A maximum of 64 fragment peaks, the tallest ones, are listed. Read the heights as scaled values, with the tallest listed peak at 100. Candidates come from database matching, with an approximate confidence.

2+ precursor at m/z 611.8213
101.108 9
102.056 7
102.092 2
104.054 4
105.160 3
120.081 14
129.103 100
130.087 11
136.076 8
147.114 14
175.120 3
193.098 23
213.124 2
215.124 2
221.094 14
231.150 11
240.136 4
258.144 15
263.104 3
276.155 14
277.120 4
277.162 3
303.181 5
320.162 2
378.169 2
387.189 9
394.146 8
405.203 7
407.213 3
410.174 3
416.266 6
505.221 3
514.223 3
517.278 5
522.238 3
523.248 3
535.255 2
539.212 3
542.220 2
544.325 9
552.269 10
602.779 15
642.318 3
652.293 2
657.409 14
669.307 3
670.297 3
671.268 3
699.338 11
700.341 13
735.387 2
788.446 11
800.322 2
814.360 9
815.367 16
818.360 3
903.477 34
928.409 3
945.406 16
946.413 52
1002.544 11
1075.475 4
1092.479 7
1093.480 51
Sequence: GYVDMLQIGAR - almost certain
Molecular formula: C53H87N15O16S | Calculated mass: 1221.6176 Da | Precursor mass error: +8.5 ppm | Intensity explained: 23% | Cleavages seen: 8 of 10 | Protein: 3-deoxy-8-phosphooctulonate synthase/3-deoxy-7-phosphoheptulonate synthase (DEACI_3137, A0A8S0X1Z1) | Observed mass: 1221.628 Da | Residues the ladder does not order: G1-Y2, G9-A10
Explained peaks:
imm(M): 104.054
imm(Y): 136.076
y1: 175.120
a2: 193.098
b2: 221.094
y3: 303.181
b3: 320.162
int(YVD): 378.169
y4: 416.266
y5: 544.325
y6: 657.409
y7: 788.446
y8: 903.477
y9: 1002.544
Probably co-isolated: KFMDFFEEK (2+), giving y1 147.114, y2 276.155, y3 405.203, b3 407.213, b4 522.238, y4 552.269, b5 669.307, y5 699.338, y7 945.406, y8 1092.479

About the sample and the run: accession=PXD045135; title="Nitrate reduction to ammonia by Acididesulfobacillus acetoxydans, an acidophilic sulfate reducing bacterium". The sample was sourced from Acididesulfobacillus acetoxydans. Conditions of this sample: strain: DSM 29876; material: cells; medium: anoxic basal medium with glycerol and yeast extract; time: mid-exponential phase; treatment: sulfate as electron acceptor (20 mM sulfate). Protein digestion was performed with trypsin. The mass spectrometer used was Orbitrap Exploris 480, with HCD as the fragmentation method.